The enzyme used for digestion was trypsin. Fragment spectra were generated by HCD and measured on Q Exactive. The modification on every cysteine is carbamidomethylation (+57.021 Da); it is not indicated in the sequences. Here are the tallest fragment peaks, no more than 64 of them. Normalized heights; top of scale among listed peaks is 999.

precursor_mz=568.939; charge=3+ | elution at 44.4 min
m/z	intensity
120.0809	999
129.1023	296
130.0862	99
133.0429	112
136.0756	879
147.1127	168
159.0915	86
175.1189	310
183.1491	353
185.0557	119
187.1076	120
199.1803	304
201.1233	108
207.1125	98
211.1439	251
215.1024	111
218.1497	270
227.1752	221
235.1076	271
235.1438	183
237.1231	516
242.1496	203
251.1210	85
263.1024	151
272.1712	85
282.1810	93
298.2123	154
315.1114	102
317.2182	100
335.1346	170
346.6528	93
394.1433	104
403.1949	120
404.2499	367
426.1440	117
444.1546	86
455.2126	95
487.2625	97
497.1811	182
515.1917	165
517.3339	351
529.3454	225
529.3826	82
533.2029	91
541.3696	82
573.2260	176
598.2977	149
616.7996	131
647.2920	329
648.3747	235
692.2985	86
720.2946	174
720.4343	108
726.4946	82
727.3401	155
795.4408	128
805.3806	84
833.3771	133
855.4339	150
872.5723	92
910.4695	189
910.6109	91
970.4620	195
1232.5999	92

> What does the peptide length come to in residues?
Its length is 15 residues.

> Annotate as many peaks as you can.
y1	147.1127
y2	218.1497
y3	317.2182
y4	404.2499
y5	517.3339
y6	648.3747
y7	795.4408
y8	910.4695
b5	533.2029
y1-H2O	129.1023
y1-NH3	130.0862
y2-NH3	201.1233
b4-H2O	444.1546
b5-H2O	515.1917
int. DFM	394.1433
F immonium	120.0809
C(cam) immonium	133.0429
Y immonium	136.0756

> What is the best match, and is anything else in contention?
EACTAYVDFMISVAK
Estimated confidence: 99%

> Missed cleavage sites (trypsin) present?
No, none.

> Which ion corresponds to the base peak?
The signal at m/z 120.0809 is annotated F immonium: the immonium ion of phenylalanine.

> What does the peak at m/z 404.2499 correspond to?
m/z 404.2499 is due to y4, that is, the last 4 residues (SVAK), charge 1+.

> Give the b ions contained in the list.
b5.